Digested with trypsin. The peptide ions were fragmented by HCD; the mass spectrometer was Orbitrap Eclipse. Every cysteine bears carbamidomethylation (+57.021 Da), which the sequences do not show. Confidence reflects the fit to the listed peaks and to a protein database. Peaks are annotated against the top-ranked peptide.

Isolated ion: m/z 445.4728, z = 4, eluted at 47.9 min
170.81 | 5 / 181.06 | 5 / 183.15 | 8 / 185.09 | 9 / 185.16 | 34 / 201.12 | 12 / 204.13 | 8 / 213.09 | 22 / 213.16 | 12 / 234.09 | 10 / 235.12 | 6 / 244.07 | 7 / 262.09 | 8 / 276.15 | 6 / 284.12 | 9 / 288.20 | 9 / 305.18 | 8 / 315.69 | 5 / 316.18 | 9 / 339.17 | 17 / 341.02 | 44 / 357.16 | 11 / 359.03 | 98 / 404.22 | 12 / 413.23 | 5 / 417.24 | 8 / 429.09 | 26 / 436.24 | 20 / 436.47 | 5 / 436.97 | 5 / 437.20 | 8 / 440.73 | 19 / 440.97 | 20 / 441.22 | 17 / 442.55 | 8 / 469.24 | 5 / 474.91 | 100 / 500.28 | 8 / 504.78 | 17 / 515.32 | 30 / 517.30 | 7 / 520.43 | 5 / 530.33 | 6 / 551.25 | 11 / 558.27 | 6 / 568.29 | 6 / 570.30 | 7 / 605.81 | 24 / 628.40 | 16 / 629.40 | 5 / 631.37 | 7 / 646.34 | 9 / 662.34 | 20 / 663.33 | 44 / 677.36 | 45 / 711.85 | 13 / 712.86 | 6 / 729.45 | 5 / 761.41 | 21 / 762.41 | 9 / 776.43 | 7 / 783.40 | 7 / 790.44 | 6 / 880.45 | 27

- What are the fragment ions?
  276.15 y2 +EK
404.22 y3 +Q
517.30 y4 +I
646.34 y5 +E
783.40 y6 +H
880.45 y7 +P
440.73 y7^2+
504.78 y8^2+ +K
570.30 y9^2+ +M
605.81 y10^2+ +A
663.33 y11^2+ +D
442.55 y11^3+
711.85 y12^2+ +P
474.91 y12^3+
339.17 b3-18
437.20 b4-17
551.25 b5-18
558.27 b10-18^2+
440.97 precursor-18^4+
441.22 precursor-17^4+
284.12 internal PDA

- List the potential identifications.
  1. QDLPDAMKPHEIQEK - 0.99

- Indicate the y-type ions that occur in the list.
  y2, y3, y4, y5, y6, y7, y8, y9, y10, y11 and y12.

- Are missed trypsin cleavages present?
  No, none.

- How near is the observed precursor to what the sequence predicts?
  The calculated value is m/z 445.4740, and the resulting error is -2.7 ppm.

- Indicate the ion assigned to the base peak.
  The ion observed at m/z 474.91 is y12^3+. It represents the last 12 residues (PDAMKPHEIQEK), charge 3+.